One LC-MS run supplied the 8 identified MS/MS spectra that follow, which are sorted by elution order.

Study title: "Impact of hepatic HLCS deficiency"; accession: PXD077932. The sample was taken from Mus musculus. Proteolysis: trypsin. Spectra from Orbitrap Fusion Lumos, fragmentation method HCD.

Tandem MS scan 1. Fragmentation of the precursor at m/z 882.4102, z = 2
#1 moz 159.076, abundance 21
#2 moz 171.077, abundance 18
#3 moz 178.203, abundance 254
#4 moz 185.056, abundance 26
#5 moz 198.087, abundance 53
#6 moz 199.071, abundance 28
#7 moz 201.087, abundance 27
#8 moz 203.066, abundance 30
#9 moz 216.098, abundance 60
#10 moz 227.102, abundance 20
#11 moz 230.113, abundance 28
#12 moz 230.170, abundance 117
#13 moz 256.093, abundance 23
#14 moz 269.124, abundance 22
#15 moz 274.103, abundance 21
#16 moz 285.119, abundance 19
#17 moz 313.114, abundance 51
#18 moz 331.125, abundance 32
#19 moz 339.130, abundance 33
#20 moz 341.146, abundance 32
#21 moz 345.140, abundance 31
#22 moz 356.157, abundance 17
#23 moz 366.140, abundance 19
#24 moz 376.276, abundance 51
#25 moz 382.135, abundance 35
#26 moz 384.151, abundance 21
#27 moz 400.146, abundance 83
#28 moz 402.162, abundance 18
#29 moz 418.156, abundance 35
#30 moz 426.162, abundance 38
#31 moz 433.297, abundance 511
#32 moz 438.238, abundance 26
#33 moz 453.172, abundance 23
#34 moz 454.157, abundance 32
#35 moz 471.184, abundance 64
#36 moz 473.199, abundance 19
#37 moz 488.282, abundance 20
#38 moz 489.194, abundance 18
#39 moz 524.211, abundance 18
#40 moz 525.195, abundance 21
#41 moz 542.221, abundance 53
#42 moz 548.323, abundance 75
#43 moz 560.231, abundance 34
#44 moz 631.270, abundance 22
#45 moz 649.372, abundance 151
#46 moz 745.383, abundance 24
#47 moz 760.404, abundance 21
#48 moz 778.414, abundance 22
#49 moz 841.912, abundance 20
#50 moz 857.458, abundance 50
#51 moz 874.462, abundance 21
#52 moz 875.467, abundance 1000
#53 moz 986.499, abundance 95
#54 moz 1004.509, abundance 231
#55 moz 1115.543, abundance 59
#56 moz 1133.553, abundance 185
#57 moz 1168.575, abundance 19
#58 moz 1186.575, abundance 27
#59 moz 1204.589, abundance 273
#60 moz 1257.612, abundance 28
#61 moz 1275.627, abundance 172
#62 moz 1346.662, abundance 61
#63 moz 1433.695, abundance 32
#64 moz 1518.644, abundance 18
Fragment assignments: 376.276 [y1]; 433.297 [y2]; 548.323 [y3]; 649.372 [y4]; 778.414 [y5]; 875.467 [y6]; 1004.509 [y7]; 1133.553 [y8]; 1204.589 [y9]; 1275.627 [y10]; 1346.662 [y11]; 1433.695 [y12]; 203.066 [b2]; 331.125 [b3]; 418.156 [b4]; 489.194 [b5]; 560.231 [b6]; 631.270 [b7]; 760.404 [y5-H2O]; 857.458 [y6-H2O]; 986.499 [y7-H2O]; 1115.543 [y8-H2O]; 1186.575 [y9-H2O]; 1257.612 [y10-H2O]; 185.056 [b2-H2O]; 313.114 [b3-H2O]; 400.146 [b4-H2O]; 471.184 [b5-H2O]; 542.221 [b6-H2O]; 159.076 [internal SA]; 198.087 [internal SQ-H2O]; 201.087 [internal AE]; 216.098 [internal SQ]; 227.102 [internal EP]; 230.113 [internal SAA]; 256.093 [internal TDG-H2O]; 274.103 [internal TDG]; 230.170 [intact tag]
Best match: DSQSAAAEEPETDGK[TMT6plex] [near certain, 99%]
Modified residues: a TMT 6/10/11-plex tag on K15; Mass error: -0.1 ppm; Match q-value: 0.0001; Protein's organism: Mus musculus

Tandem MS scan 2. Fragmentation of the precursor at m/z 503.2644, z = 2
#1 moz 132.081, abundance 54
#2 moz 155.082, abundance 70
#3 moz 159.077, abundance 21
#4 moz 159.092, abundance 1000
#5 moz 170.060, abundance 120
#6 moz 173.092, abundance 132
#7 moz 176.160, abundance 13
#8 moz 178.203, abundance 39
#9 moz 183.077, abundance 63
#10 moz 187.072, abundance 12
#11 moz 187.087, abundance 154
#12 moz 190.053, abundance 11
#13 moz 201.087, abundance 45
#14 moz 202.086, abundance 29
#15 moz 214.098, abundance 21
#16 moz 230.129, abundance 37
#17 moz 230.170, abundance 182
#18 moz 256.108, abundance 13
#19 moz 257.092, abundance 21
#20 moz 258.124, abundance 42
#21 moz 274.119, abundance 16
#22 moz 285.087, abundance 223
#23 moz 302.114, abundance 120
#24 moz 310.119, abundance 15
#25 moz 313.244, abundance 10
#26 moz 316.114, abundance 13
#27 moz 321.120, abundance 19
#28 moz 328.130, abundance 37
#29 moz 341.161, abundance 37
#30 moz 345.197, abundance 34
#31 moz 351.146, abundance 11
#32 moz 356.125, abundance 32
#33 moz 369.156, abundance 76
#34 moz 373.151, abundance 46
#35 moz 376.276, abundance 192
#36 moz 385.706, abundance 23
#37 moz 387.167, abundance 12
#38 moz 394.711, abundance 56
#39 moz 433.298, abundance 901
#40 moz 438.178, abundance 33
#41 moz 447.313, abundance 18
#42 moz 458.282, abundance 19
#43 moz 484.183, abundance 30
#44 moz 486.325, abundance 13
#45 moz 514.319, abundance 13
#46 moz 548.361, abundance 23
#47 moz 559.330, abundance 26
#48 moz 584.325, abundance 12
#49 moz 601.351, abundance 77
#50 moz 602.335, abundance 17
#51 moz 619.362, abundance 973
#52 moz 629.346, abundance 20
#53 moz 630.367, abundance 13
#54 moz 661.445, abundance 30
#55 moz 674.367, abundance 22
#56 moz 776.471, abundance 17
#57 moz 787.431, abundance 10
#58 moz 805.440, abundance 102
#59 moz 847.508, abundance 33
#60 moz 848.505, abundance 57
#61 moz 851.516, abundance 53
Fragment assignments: 376.276 [y1]; 433.298 [y2]; 619.362 [y4]; 805.440 [y5]; 201.087 [b2]; 387.167 [b3]; 486.325 [y3-H2O]; 601.351 [y4-H2O]; 602.335 [y4-NH3]; 787.431 [y5-H2O]; 394.711 [y5-NH3++]; 183.077 [b2-H2O]; 369.156 [b3-H2O]; 484.183 [b4-H2O]; 173.092 [a2]; 159.077 [internal DA-CO]; 187.072 [internal DA]; 230.129 [internal AW-CO]; 258.124 [internal AW]; 274.119 [internal WD-CO]; 302.114 [internal WD]; 373.151 [internal AWD]; 159.092 [Imm-W]; 230.170 [intact tag]
Best match: EAWDAGK[TMT6plex] [very likely, 85%]
Modified residues: a TMT 6/10/11-plex tag on K7; Mass error: +1.2 ppm; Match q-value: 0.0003; Protein's organism: Mus musculus

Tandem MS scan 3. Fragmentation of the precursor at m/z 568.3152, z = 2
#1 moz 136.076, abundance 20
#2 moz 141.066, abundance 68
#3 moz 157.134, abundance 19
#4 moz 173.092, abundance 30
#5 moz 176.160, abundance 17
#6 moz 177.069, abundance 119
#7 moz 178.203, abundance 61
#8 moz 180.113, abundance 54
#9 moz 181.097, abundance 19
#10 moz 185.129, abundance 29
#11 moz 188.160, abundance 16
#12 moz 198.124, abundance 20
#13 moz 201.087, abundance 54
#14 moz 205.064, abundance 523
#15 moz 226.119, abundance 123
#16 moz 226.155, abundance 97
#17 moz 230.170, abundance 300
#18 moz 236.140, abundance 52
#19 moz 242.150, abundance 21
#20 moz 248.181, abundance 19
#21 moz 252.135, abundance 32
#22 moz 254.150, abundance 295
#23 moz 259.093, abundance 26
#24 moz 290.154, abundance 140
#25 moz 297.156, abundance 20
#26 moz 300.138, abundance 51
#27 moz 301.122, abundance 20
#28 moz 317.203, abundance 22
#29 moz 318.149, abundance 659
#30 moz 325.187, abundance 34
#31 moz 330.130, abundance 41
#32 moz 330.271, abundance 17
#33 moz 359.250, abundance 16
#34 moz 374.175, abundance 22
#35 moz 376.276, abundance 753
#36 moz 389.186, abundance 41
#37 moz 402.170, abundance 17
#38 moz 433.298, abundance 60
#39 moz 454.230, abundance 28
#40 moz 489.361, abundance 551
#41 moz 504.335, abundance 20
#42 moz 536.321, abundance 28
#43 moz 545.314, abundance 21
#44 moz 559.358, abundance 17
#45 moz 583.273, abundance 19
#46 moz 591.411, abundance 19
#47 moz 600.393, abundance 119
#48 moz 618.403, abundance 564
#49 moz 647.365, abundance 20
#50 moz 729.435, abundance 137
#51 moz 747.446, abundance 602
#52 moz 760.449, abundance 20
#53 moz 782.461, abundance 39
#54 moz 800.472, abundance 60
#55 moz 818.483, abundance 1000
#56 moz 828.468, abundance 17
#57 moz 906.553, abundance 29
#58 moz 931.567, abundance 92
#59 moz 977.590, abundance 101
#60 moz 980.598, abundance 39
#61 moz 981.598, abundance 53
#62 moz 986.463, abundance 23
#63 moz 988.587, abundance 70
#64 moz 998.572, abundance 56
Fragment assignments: 376.276 [y1]; 489.361 [y2]; 618.403 [y3]; 747.446 [y4]; 818.483 [y5]; 931.567 [y6]; 988.587 [y7]; 205.064 [b2]; 318.149 [b3]; 389.186 [b4]; 359.250 [y1-NH3]; 600.393 [y3-H2O]; 729.435 [y4-H2O]; 800.472 [y5-H2O]; 141.066 [b2-CH4SO]; 254.150 [b3-CH4SO]; 300.138 [b3-H2O]; 325.187 [b4-CH4SO]; 454.230 [b5-CH4SO]; 583.273 [b6-CH4SO]; 177.069 [a2]; 290.154 [a3]; 157.134 [internal LA-CO]; 173.092 [internal AE-CO]; 185.129 [internal LA]; 201.087 [internal AE]; 242.150 [internal GLA]; 259.093 [internal EE]; 330.130 [internal AEE]; 230.170 [intact tag]
Best match: M[Oxidation]GLAEEIK[TMT6plex] [near certain, 99%]
Modified residues: oxidation on M1 and a TMT 6/10/11-plex tag on K8; Mass error: +0.1 ppm; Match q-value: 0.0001; Protein's organism: Mus musculus

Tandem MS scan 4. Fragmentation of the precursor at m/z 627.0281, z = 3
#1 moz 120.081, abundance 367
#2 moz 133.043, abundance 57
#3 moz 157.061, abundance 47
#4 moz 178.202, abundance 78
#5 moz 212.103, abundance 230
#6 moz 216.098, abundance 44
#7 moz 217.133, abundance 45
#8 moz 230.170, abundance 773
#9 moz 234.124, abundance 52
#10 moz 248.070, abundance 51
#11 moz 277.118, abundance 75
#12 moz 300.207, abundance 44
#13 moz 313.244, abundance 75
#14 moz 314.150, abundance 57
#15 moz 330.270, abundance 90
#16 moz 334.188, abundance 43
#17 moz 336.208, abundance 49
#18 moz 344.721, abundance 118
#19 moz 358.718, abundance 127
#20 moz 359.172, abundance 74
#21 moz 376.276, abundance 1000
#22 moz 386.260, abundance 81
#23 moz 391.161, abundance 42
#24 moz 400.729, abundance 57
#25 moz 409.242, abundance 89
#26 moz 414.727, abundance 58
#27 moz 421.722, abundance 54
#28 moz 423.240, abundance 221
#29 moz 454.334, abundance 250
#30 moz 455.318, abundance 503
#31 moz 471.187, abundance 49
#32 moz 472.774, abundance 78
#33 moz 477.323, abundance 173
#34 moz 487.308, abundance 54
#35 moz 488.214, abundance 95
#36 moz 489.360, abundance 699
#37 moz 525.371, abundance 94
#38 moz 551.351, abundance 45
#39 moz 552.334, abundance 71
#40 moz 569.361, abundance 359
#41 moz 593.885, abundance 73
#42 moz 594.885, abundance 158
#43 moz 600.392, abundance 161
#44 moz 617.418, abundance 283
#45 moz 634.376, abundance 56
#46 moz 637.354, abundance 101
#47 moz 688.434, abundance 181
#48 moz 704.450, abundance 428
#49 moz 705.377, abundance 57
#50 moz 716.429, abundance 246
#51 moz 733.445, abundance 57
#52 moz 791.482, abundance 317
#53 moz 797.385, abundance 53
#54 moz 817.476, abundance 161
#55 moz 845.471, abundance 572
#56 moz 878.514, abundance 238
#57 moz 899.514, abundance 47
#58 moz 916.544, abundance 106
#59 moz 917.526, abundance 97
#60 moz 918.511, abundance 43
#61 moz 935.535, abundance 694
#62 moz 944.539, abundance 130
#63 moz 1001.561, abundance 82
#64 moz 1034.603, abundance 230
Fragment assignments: 376.276 [y1]; 489.360 [y2]; 617.418 [y3]; 704.450 [y4]; 791.482 [y5]; 878.514 [y6]; 935.535 [y7]; 1034.603 [y8]; 455.318 [b2]; 569.361 [b3]; 716.429 [b4]; 358.718 [b4++]; 845.471 [b5]; 423.240 [b5++]; 944.539 [b6]; 472.774 [b6++]; 1001.561 [b7]; 600.392 [y3-NH3]; 917.526 [y7-H2O]; 918.511 [y7-NH3]; 551.351 [b3-H2O]; 552.334 [b3-NH3]; 414.727 [b5-NH3++]; 330.270 [a1]; 688.434 [a4]; 817.476 [a5]; 916.544 [a6]; 212.103 [internal PN]; 216.098 [internal SQ]; 277.118 [internal FE]; 359.172 [internal PNF]; 391.161 [internal NFE]; 488.214 [internal PNFE]; 120.081 [Imm-F]; 230.170 [intact tag]
Best match: K[TMT6plex]PNFEVGSSSQLK[TMT6plex] [very likely, 85%] / [TMT6plex]-KPNFEVGSSSQLK[TMT6plex] [long shot, 15%]
Localization is not certain.
Modified residues: a TMT 6/10/11-plex tag on K1 and a TMT 6/10/11-plex tag on K13; Mass error: +0.4 ppm; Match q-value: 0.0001; Protein's organism: Mus musculus

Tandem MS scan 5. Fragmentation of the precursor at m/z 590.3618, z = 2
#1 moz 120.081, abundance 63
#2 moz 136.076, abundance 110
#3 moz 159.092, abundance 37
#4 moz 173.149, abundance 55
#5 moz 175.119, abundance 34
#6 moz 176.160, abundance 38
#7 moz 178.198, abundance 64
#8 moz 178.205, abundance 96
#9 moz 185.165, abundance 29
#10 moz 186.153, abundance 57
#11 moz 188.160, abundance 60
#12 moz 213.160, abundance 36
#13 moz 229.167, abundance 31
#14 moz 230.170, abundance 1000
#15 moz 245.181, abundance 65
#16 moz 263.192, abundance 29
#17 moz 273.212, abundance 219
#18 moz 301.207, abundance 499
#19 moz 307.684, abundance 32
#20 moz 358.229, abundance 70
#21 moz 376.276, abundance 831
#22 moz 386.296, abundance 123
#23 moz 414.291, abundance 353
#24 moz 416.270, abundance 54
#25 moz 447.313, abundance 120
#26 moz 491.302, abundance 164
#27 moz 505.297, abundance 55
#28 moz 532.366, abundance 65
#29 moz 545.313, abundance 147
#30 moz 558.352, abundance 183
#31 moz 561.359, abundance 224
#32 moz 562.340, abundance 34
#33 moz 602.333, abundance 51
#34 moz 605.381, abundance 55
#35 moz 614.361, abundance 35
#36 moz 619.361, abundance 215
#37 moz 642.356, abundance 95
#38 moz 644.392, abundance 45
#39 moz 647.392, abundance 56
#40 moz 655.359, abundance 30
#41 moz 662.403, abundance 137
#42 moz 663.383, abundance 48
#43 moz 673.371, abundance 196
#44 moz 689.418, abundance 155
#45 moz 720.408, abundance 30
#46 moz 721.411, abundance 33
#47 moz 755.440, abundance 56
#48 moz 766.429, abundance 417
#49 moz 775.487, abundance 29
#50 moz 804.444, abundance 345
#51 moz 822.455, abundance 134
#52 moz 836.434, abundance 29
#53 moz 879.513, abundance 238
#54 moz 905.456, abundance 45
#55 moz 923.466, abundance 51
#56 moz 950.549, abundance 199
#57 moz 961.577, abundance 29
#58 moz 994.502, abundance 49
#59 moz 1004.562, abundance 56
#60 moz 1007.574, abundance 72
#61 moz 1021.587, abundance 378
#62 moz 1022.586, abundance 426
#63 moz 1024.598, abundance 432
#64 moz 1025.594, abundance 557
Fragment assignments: 376.276 [y1]; 766.429 [y5]; 879.513 [y6]; 301.207 [b1]; 414.291 [b2]; 804.444 [b6]; 273.212 [a1]; 386.296 [a2]; 230.170 [intact tag]
Best match: [TMT6plex]-ALGAM[Dioxidation]VK[TMT6plex] [very likely, 85%]
Modified residues: a TMT 6/10/11-plex tag on the N-terminus, dioxidation on M5 and a TMT 6/10/11-plex tag on K7; Mass error: -0.7 ppm; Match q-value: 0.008; Protein's organism: Mus musculus

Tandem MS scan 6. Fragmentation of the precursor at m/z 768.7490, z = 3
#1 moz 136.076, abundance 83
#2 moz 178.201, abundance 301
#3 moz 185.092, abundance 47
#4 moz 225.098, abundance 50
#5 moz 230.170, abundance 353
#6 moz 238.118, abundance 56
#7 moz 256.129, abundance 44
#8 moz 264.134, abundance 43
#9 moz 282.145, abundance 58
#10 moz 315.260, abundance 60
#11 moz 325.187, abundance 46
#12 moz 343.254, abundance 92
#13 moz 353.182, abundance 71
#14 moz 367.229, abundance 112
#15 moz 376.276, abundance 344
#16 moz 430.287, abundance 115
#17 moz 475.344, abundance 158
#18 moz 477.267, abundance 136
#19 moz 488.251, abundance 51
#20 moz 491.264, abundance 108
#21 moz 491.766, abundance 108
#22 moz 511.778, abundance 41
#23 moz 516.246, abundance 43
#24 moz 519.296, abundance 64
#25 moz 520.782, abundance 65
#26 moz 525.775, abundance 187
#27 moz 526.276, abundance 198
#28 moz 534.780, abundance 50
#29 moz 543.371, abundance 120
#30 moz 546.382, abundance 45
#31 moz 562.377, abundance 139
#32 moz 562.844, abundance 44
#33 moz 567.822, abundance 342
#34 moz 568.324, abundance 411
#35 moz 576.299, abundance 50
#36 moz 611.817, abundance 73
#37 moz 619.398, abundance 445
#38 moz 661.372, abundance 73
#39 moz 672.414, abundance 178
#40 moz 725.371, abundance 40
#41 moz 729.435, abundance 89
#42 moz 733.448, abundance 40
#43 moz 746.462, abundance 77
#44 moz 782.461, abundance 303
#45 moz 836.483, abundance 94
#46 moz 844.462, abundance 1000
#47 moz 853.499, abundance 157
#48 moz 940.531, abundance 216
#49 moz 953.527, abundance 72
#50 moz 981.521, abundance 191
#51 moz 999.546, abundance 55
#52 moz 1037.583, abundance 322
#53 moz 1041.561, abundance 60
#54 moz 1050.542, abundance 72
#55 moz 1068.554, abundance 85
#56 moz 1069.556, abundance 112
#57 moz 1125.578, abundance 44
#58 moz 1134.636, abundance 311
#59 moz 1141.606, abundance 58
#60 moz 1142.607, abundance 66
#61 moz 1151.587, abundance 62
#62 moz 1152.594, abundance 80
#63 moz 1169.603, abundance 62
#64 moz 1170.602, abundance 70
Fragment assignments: 376.276 [y1]; 475.344 [y2]; 562.377 [y3]; 619.398 [y4]; 782.461 [y5]; 853.499 [y6]; 940.531 [y7]; 1037.583 [y8]; 519.296 [y8++]; 1134.636 [y9]; 567.822 [y9++]; 343.254 [b1]; 430.287 [b2]; 543.371 [b3]; 672.414 [b4]; 729.435 [b5]; 844.462 [b6]; 981.521 [b7]; 491.264 [b7++]; 1068.554 [b8]; 534.780 [b8++]; 1169.603 [b9]; 1050.542 [b8-H2O]; 525.775 [b8-H2O++]; 1151.587 [b9-H2O]; 576.299 [b9-H2O++]; 315.260 [a1]; 953.527 [a7]; 1141.606 [a9]; 185.092 [internal PS]; 225.098 [internal HS]; 238.118 [internal PSA-H2O]; 256.129 [internal PSA]; 264.134 [internal PPS-H2O]; 282.145 [internal PPS]; 353.182 [internal PPSA]; 516.246 [internal PPSAY]; 136.076 [Imm-Y]; 230.170 [intact tag]; 491.766 [b7++ isotope]; 526.276 [b8-H2O++ isotope]; 568.324 [y9++ isotope]; 1069.556 [b8 isotope]; 1142.607 [a9 isotope]; 1152.594 [b9-H2O isotope]; 1170.602 [b9 isotope]
Best match: [TMT6plex]-LSLEGDHSTPPSAYGSVK[TMT6plex] picked at isotope +1 [very likely, 90%]
Modified residues: a TMT 6/10/11-plex tag on the N-terminus and a TMT 6/10/11-plex tag on K18

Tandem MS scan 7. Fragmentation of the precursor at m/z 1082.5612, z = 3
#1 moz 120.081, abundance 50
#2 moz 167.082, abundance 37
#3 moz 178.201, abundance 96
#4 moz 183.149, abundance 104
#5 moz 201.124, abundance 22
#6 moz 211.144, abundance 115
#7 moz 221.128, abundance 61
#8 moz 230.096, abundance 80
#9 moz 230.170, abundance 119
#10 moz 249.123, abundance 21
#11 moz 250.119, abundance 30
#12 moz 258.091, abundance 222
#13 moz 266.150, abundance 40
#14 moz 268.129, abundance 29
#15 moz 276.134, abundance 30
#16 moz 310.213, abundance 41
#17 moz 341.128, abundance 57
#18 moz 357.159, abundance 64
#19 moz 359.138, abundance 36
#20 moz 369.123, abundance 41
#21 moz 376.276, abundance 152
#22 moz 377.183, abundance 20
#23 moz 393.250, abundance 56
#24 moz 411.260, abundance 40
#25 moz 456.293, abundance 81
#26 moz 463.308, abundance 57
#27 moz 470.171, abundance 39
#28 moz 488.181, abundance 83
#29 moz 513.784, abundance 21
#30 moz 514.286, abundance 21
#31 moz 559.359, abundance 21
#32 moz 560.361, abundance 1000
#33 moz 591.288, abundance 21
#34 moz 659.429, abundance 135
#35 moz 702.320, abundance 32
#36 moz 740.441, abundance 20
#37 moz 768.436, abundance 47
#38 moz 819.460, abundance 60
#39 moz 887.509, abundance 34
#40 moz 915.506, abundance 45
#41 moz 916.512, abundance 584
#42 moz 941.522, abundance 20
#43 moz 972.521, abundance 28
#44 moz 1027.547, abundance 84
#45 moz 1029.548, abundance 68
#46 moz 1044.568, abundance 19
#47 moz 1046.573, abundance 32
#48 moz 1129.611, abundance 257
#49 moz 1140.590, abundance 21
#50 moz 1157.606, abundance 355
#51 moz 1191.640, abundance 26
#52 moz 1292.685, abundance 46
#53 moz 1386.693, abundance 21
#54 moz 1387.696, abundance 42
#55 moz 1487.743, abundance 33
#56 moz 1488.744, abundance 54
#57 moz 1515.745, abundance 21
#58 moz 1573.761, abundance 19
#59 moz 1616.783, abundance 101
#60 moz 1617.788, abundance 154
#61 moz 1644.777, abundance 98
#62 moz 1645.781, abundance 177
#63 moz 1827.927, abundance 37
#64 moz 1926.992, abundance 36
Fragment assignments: 376.276 [y1]; 463.308 [y2]; 560.361 [y3]; 659.429 [y4]; 819.460 [y5]; 916.512 [y6]; 1044.568 [y7]; 1191.640 [y8]; 1292.685 [y9]; 456.293 [b4]; 768.436 [b7]; 915.506 [b8]; 972.521 [b9]; 1029.548 [b10]; 1157.606 [b11]; 1515.745 [b14]; 1644.777 [b15]; 1027.547 [y7-NH3]; 513.784 [y7-H2O++]; 1386.693 [y23-H2O++]; 1140.590 [b11-NH3]; 740.441 [a7]; 887.509 [a8]; 1129.611 [a11]; 1487.743 [a14]; 1616.783 [a15]; 183.149 [internal PL-CO]; 201.124 [internal VT]; 211.144 [internal PL]; 221.128 [internal TF-CO]; 230.096 [internal PC[Carbamidomethyl]-CO]; 249.123 [internal TF]; 258.091 [internal PC[Carbamidomethyl]]; 276.134 [internal QF]; 310.213 [internal PLV]; 341.128 [internal PC[Carbamidomethyl]T-H2O]; 357.159 [internal PC[Carbamidomethyl]V]; 359.138 [internal PC[Carbamidomethyl]T]; 377.183 [internal TFQ]; 411.260 [internal PLVT]; 488.181 [internal PC[Carbamidomethyl]TE]; 120.081 [Imm-F]; 230.170 [intact tag]; 514.286 [y7-H2O++ isotope]; 1488.744 [a14 isotope]; 1617.788 [a15 isotope]; 1645.781 [b15 isotope]
Best match: SVLRPSQFGGQPC[Carbamidomethyl]TEPLVTFQPC[Carbamidomethyl]VPSK[TMT6plex] [near certain, 99%]
Modified residues: carbamidomethylation on C13, carbamidomethylation on C23 and a TMT 6/10/11-plex tag on K27; Mass error: +1.3 ppm; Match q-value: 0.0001; Protein's organism: Mus musculus

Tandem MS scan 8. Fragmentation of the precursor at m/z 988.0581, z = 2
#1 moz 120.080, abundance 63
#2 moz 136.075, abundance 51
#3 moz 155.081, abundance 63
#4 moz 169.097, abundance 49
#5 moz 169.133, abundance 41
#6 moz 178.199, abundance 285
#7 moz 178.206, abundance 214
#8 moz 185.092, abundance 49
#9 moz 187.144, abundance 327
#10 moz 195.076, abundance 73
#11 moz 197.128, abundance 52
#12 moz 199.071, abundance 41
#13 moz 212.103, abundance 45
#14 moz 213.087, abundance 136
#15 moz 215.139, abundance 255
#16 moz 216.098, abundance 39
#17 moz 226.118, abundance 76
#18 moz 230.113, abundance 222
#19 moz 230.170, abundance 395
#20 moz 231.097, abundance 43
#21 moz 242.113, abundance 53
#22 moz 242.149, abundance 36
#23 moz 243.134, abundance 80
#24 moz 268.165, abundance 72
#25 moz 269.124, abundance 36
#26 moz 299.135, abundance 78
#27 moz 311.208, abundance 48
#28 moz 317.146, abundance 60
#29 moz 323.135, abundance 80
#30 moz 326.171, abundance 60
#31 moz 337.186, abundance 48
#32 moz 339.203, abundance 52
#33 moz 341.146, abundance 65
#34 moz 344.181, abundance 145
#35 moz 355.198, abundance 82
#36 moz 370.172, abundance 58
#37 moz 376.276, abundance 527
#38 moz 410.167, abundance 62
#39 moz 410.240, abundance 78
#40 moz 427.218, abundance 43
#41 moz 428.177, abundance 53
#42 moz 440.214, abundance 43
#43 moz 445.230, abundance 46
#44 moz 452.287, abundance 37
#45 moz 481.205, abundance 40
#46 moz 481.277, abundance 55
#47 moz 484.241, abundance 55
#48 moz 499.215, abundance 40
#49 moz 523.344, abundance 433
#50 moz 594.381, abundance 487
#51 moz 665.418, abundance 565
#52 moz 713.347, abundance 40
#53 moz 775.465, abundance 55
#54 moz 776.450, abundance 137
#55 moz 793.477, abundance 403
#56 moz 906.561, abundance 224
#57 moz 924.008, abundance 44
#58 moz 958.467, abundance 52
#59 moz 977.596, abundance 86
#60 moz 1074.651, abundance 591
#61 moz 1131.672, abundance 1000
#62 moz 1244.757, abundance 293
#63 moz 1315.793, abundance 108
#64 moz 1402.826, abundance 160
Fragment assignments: 376.276 [y1]; 523.344 [y2]; 594.381 [y3]; 665.418 [y4]; 793.477 [y5]; 906.561 [y6]; 977.596 [y7]; 1074.651 [y8]; 1131.672 [y9]; 1244.757 [y10]; 1315.793 [y11]; 1402.826 [y12]; 215.139 [b2]; 344.181 [b3]; 445.230 [b4]; 776.450 [y5-NH3]; 197.128 [b2-H2O]; 326.171 [b3-H2O]; 427.218 [b4-H2O]; 713.347 [b7-H2O]; 187.144 [a2]; 155.081 [internal GP]; 169.097 [internal PA]; 212.103 [internal TQ-H2O]; 213.087 [internal ET-H2O]; 216.098 [internal QS]; 226.118 [internal GPA]; 230.113 [internal TQ]; 231.097 [internal ET]; 242.149 [internal LQ]; 243.134 [internal LE]; 268.165 [internal LGP]; 299.135 [internal TQS-H2O]; 317.146 [internal TQS]; 339.203 [internal ALGP]; 410.240 [internal PALQ]; 481.277 [internal PALQA]; 120.080 [Imm-F]; 230.170 [intact tag]
Best match: TLETQSALGPALQAAFK[TMT6plex] [near certain, 99%]
Modified residues: a TMT 6/10/11-plex tag on K17; Mass error: +1.4 ppm; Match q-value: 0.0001; Protein's organism: Mus musculus